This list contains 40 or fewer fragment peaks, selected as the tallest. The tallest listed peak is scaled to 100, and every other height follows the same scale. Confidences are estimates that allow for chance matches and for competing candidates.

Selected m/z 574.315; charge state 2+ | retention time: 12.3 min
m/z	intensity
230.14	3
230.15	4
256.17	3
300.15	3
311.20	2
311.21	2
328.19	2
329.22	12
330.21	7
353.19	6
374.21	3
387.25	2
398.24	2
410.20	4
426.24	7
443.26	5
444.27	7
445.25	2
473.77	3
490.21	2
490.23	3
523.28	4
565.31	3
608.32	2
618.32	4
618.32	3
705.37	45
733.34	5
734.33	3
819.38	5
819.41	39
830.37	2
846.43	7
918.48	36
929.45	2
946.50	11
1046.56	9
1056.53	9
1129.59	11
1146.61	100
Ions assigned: 374.21 is y4+, 445.25 is y5+, 608.32 is y6+, 705.37 is y7+, 353.19 is y7++, 819.41 is y8+, 410.20 is y8++, 918.48 is y9+, 1046.56 is y10+, 230.15 is b2+, 329.22 is b3+, 443.26 is b4+, 311.20 is b3-H2O+, 426.24 is b4-NH3+, 523.28 is b5-NH3+, 565.31 is p-H2O++
Likeliest peptide: TKVNPYAAGAR
How sure: firm
PTMs: none; Elemental formula: C50H82N16O15; Share of listed intensity explained: 48%; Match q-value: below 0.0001; Protein match: Zinc-finger protein (CCNA_03512, A0A0H3CDH3); Residues: 2-12; Neutral mass: 1146.615 Da; Residues the ladder does not order: A8-R11
Probably co-isolated: AEVIDKAEDR [z=2] - 490.23 is y4+, 618.32 is y5+, 733.34 is y6+, 846.43 is y7+

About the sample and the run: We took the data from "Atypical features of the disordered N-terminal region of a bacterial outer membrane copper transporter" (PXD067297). The sample material stems from Caulobacter vibrioides NA1000. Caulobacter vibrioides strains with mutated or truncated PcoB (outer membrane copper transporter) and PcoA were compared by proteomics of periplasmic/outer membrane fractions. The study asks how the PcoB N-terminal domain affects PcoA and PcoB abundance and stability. Conditions of this sample: strain: NA1000; medium: PYE. The peptides result from digestion with trypsin. Acquisition was done on timsTOF Pro.